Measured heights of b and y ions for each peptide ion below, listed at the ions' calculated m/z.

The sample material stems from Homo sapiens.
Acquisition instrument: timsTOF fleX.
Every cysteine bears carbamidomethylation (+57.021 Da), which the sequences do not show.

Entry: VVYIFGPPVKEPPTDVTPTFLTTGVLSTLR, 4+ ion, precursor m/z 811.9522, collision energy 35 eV
288.203 532 y2
362.207 506 b3
389.251 467 y3
475.292 795 b4
476.283 355 y4
530.822 710 y10++
589.367 355 y5
622.360 526 b5
663.876 440 b12++
679.381 848 b6
688.435 361 y6
703.406 618 y13++
712.403 598 b13++
745.457 999 y7
753.930 539 y14++
820.440 526 b15++
846.504 408 y8
911.501 388 y17++
920.498 447 b17++
947.552 177 y9
972.555 72 b9
1019.548 440 b19++
1060.636 348 y10
1093.083 500 b20++
1229.693 131 b11
1283.710 250 y24++
1308.752 164 y12

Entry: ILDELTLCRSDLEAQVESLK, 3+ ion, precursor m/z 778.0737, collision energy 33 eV
347.229 714 y3
471.245 531 b4
476.271 428 y4
575.340 674 y5
584.329 793 b5
609.814 793 y11++
685.377 634 b6
687.865 626 y12++
703.398 626 y6
715.371 626 b12++
767.880 539 y13++
774.436 999 y7
779.893 619 b13++
798.461 602 b7
824.422 769 y14++
874.946 824 y15++
879.441 959 b15++
903.478 943 y8
928.975 896 b16++
931.488 714 y16++
958.491 428 b8
996.009 420 y17++
1016.562 579 y9
1053.523 389 y18++
1110.065 428 y19++
1114.593 476 b9
1131.589 333 y10
1201.625 642 b10
1218.621 412 y11
1316.651 389 b11
1374.722 87 y12
1558.778 79 b13
1629.815 460 b14

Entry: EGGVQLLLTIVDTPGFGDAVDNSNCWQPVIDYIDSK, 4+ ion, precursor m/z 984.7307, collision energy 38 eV
343.161 461 b4
349.172 999 y3
462.256 642 y4
471.220 395 b5
525.279 390 y9++
584.304 528 b6
589.309 371 y10++
625.319 338 y5
697.388 390 b7
740.346 257 y6
762.364 276 y12++
810.472 214 b8
853.430 271 y7
862.901 323 y14++
911.520 219 b9
952.499 124 y8
977.436 495 y16++
1024.604 285 b10
1049.551 647 y9
1123.672 71 b11
1148.513 238 y20++
1177.610 133 y10
1238.699 480 b12
1250.558 300 y22++
1299.084 495 y23++
1339.747 257 b13
1349.608 209 y24++
1363.689 105 y11
1456.656 361 y26++
1640.889 71 b16

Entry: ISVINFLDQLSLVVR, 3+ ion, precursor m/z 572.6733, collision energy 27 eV
373.256 573 y3
407.761 739 y7++
527.319 999 b5
573.372 510 y5
674.387 760 b6
686.456 510 y6
787.471 114 b7
814.515 312 y7
902.498 552 b8
929.541 104 y8

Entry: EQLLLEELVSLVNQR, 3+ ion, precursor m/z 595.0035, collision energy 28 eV
315.190 417 y5++
371.193 191 b3
417.220 235 y3
484.277 221 b4
516.289 525 y4
597.361 200 b5
629.373 378 y5
716.405 999 y6
726.403 235 b6
815.473 265 y7
855.446 721 b7
928.557 217 y8
968.530 269 b8
1057.600 213 y9
1267.714 317 b11

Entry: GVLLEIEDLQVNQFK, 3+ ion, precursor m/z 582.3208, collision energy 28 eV
270.181 349 b3
294.181 328 y2
383.265 432 b4
512.308 723 b5
536.283 692 y4
617.327 120 y10++
625.392 338 b6
635.351 479 y5
738.391 349 y12++
763.410 999 y6
869.461 375 b8
876.494 312 y7
991.521 219 y8
1120.563 260 y9
1233.647 120 y10
1362.690 114 y11

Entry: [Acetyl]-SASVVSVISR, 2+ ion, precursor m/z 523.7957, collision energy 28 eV
262.151 169 y2
288.119 48 b3
375.235 69 y3
387.187 217 b4
474.303 278 y4
486.256 183 b5
561.336 224 y5
573.288 169 b6
660.404 999 y6
759.472 402 y7
846.504 121 y8
917.541 167 y9

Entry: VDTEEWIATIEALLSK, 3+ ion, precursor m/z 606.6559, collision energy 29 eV
445.193 543 b4
574.235 200 b5
660.393 999 y6
760.315 847 b6
773.477 576 y7
873.399 424 b7
874.524 360 y8
944.436 424 b8
945.562 783 y9

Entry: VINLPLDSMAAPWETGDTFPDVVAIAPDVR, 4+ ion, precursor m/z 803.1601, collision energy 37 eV
213.160 220 b2
274.187 186 y2
327.203 240 b3
335.698 242 y6++
420.751 166 y8++
440.287 179 b4
486.267 546 y4
537.340 122 b5
557.304 999 y5
576.325 602 y11++
649.859 250 y12++
650.424 262 b6
670.388 889 y6
741.425 953 y7
765.451 174 b7
786.407 215 y15++
836.931 264 y16++
840.494 558 y8
852.483 135 b8
901.452 284 y17++
939.562 135 y9
983.523 120 b9
994.492 113 y18++
1043.018 140 y19++
1054.560 274 b10
1054.589 147 y10
1078.537 174 y20++
1114.055 120 y21++
1125.597 335 b11
1151.642 291 y11
1222.650 59 b12
1298.710 91 y12
1399.758 88 y13

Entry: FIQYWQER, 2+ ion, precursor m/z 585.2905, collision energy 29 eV
261.160 391 b2
304.162 253 y2
389.218 620 b3
432.220 518 y3
552.282 211 b4
618.299 578 y4
781.363 596 y5
909.421 999 y6
1022.505 325 y7

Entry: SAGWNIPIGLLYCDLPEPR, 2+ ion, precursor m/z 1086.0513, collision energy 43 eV
272.172 254 y2
401.214 75 y3
402.177 292 b4
498.267 196 y4
516.220 182 b5
611.351 160 y5
629.304 999 b6
726.357 301 b7
726.378 41 y6
839.441 116 b8
886.409 146 y7
896.462 155 b9
1009.547 166 b10
1049.472 201 y8
1122.631 130 b11
1162.556 160 y9
1275.640 102 y10
1285.694 124 b12
1332.662 141 y11
1445.725 268 b13
1445.746 229 y12
1542.798 260 y13
1560.752 102 b14
1655.883 121 y14
1673.836 138 b15